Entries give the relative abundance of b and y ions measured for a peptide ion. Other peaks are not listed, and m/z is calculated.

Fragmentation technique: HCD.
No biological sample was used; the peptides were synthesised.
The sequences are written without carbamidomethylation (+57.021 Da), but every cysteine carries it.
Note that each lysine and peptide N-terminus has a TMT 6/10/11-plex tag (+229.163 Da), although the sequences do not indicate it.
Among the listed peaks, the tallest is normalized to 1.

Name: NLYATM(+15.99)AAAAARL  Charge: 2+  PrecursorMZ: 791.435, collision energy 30
344.213[1.000] b1
457.297[1.000] b2
620.361[0.667] b3
691.398[0.333] b4
725.887[0.333] b12^2+
792.445[0.333] b5

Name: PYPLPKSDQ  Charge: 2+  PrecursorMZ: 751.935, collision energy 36
147.076[0.050] y1
327.223[0.050] b1
402.227[0.020] y5^2+
490.286[0.730] b2
577.871[0.080] b6^2+
587.339[0.060] b3
621.387[0.050] b7^2+
678.900[0.670] b8^2+
700.423[0.350] b4
706.393[0.060] y4
803.446[1.000] y5
916.530[0.080] y6
1013.583[0.600] y7
1176.646[0.080] y8

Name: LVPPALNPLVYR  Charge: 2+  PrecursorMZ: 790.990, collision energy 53
175.119[0.240] y1
338.182[0.080] y2
343.254[1.000] b1
437.251[0.040] y3
442.323[0.460] b2
473.279[0.010] y8^2+
539.375[0.020] b3
647.388[0.090] y5
707.465[0.090] b5
761.430[0.020] y6
820.549[0.020] b6
874.515[0.020] y7
934.592[0.010] b7
945.552[0.010] y8
1042.604[0.020] y9
1139.657[0.020] y10

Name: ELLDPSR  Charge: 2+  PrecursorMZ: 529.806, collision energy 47
175.119[0.410] y1
262.151[0.040] y2
359.204[1.000] y3
472.297[0.200] b2
585.381[0.070] b3
700.408[0.180] b4

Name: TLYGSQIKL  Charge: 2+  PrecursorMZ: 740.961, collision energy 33
331.218[0.650] b1
444.302[0.680] b2
489.360[0.520] y2
602.444[0.250] y3
607.365[0.460] b3
664.387[0.190] b4
675.413[1.000] b8^2+
730.502[0.160] y4
751.419[0.160] b5
817.534[0.150] y5
874.556[0.550] y6
879.477[0.280] b6
992.561[0.240] b7
1037.619[0.500] y7
1150.703[0.300] y8

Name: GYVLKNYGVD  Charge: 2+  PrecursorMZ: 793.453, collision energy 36
287.192[0.240] b1
450.255[0.370] b2
510.336[0.210] b5^2+
549.323[0.530] b3
567.358[0.510] b6^2+
648.889[0.440] b7^2+
662.407[0.300] b4
677.400[1.000] b8^2+
726.934[0.350] b9^2+
924.499[0.180] y6
1037.583[0.170] y7